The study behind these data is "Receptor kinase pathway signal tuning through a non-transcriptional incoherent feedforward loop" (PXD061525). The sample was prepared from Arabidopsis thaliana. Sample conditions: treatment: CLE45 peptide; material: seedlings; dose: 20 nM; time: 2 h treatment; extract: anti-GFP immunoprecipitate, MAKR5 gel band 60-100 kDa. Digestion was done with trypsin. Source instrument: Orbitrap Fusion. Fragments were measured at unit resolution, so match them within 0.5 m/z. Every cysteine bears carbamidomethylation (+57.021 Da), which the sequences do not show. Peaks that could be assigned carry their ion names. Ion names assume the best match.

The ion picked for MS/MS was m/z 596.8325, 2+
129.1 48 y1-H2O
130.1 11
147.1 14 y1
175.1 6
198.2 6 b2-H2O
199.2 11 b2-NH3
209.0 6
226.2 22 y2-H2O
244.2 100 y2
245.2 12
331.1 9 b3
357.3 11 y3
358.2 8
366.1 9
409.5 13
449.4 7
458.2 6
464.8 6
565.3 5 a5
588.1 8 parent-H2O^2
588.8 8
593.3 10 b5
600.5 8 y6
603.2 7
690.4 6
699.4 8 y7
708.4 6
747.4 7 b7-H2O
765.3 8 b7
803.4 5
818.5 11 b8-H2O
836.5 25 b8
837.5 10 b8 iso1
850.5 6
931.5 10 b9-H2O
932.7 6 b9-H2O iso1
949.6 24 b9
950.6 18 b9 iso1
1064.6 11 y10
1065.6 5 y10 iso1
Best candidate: KSDYVATAIPK (confidence 99%)
PTMs: none
Molecular formula: C54H89N13O17
Mass error: +0.4 ppm
Cleavages seen: 8 of 10
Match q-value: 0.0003
Precursor neutral mass: 1191.650 Da
Stretches of unproven order: S2-D3, A6-T7